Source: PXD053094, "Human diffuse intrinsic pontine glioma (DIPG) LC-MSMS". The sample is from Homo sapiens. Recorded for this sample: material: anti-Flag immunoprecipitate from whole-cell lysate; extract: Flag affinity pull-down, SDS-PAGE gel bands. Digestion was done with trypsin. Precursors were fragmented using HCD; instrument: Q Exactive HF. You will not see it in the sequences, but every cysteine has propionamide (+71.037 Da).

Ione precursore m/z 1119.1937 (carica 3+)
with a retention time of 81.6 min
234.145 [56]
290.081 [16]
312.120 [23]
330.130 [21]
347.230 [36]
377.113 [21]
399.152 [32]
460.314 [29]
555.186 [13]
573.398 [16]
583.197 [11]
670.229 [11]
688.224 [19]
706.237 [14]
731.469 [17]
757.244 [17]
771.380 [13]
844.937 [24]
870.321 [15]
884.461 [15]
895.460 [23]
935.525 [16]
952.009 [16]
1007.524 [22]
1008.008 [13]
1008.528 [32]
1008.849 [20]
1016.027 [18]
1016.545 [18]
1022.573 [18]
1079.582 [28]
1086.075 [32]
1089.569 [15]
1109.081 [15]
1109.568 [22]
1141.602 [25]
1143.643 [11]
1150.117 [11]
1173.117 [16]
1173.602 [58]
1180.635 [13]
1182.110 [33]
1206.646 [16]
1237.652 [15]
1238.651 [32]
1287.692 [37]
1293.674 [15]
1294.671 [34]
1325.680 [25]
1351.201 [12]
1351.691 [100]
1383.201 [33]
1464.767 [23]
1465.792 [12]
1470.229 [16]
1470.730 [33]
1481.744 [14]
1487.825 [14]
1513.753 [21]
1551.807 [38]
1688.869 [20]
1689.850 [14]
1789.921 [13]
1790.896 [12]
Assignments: 234.145 -> y2+, 347.230 -> y3+, 460.314 -> y4+, 573.398 -> y5+, 731.469 -> y7+, 935.525 -> y9+, 1079.582 -> y11+, 1180.635 -> y12+, 1237.652 -> y13+, 1294.671 -> y14+, 1351.691 -> y15+, 1464.767 -> y16+, 1551.807 -> y17+, 1688.869 -> y18+, 844.937 -> y18++, 1789.921 -> y19+, 895.460 -> y19++, 952.009 -> y20++, 1016.027 -> y21++, 1089.569 -> y22++, 1182.110 -> y24++, 1238.651 -> y25++, 1325.680 -> y26++, 1383.201 -> y27++, 1470.229 -> y28++, 330.130 -> b3+, 706.237 -> b6+, 1287.692 -> y15-CH4SO+, 1007.524 -> y21-NH3++, 1109.081 -> y23-H2O++, 1109.568 -> y23-NH3++, 1150.117 -> y24-CH4SO++, 1173.117 -> y24-H2O++, 1173.602 -> y24-NH3++, 1206.646 -> y25-CH4SO++, 1293.674 -> y26-CH4SO++, 312.120 -> b3-H2O+, 399.152 -> b4-H2O+, 688.224 -> b6-H2O+, 290.081 -> CD internal, 377.113 -> SCD internal, 1470.730 -> y28++ 13C
Sequence: EAESCDCLQGFQLTHSLGGGTGSGM(ox)GTLLISK
ID confidence: medium, 75%
Lower-ranked matches: EAESCDCLQGFQLTHSLGGGTGSGM(ox)GTLLLSK (very low, 25%)
Measured neutral mass: 3354.559 Da